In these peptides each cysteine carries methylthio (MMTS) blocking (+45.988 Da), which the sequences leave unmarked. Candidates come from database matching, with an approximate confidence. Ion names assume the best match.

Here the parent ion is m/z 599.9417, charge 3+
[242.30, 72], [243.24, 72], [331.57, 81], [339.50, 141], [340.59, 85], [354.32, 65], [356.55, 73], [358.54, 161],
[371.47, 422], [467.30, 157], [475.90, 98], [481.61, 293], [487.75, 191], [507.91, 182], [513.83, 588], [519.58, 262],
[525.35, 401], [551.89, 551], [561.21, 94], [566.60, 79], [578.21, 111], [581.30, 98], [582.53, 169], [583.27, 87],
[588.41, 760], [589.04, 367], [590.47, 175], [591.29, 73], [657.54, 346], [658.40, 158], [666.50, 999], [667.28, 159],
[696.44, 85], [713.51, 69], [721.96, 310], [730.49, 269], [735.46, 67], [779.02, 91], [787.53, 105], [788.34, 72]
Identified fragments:
b(4)	467.30
y(7)(2+)	487.75
y(13)(3+)	525.35
y(9)(2+)	551.89
b(5)-17	578.21
y(11)(2+)	666.50
b(6)	696.44
y(12)(2+)	730.49
b(7)-18	735.46
y(13)(2+)	787.53
Possible identities:
1) [-17.0265]-QINQQTGAHCEIDRR	near certain
Precursor mass error: -0.8 ppm | Share of listed intensity explained: 34% | Observed mass: 1796.803 Da | Order not fixed by the main ion series: Q1-I2, Q5-T6, G7-A8, H9-R15

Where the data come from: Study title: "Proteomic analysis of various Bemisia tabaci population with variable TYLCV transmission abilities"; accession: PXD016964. Derived from Bemisia tabaci. The digest was prepared with trypsin. The instrument in this experiment was LTQ Orbitrap Velos. Fragments were measured at unit resolution, so match them within 0.5 m/z.